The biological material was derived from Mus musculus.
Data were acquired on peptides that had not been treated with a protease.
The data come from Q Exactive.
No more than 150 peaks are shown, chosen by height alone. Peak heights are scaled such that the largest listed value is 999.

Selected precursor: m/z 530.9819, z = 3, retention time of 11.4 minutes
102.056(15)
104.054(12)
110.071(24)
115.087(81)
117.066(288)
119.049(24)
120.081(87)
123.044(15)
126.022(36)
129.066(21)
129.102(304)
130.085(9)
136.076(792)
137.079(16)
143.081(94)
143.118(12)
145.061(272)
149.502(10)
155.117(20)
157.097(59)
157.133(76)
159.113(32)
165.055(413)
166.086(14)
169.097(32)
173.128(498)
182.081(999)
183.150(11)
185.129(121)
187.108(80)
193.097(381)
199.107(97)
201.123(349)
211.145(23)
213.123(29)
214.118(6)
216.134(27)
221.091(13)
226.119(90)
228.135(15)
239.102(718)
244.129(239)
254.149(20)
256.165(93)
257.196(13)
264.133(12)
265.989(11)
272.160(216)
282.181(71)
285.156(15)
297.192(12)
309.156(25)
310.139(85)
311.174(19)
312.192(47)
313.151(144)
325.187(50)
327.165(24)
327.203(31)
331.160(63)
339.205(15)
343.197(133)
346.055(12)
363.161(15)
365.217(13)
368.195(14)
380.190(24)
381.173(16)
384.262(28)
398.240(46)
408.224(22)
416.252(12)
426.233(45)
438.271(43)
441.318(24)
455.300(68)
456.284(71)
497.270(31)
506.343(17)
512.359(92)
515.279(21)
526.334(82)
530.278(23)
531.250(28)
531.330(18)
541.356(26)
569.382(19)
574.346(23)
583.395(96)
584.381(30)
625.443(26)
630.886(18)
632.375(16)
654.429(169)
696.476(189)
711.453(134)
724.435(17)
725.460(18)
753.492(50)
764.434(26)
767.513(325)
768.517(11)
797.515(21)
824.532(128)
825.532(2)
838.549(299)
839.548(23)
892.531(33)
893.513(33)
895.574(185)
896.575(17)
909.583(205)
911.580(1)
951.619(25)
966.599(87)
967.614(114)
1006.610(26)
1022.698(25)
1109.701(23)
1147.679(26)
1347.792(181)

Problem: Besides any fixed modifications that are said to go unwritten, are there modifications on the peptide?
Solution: None.

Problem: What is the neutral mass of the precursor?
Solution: 1589.924 Da, which is the difference m/z − 1.00728 multiplied by 3.

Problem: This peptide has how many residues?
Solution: Its length is 17 residues.

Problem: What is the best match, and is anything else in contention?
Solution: SGVSLAALKKALAAAGY
Certainty: secure, 99%

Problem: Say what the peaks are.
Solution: 117.07 [a2], 136.08 [Y immonium], 137.08 [Y immonium isotope], 145.06 [b2], 182.08 [y1], 214.12 [int. AAA], 216.13 [a3], 221.09 [y2-H2O], 226.12 [b3-H2O], 239.10 [y2], 244.13 [b3], 254.15 [int. SLA-H2O], 256.17 [int. LAA], 272.16 [int. SLA], 310.14 [y3], 313.15 [b4-H2O], 327.20 [int. ALAA], 331.16 [b4], 343.20 [int. SLAA], 381.17 [y4], 384.26 [int. AALK], 426.23 [b5-H2O], 441.32 [int. ALKK], 497.27 [b6-H2O], 515.28 [b6], 574.35 [y12 2+], 630.89 [y13 2+], 764.43 [y8], 892.53 [y9], 1147.68 [y12], 1347.79 [y14]

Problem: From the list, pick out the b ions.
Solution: b2, b3, b4 and b6.

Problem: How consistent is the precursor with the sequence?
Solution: By calculation the m/z is 530.9786, which means an error of +6.1 ppm.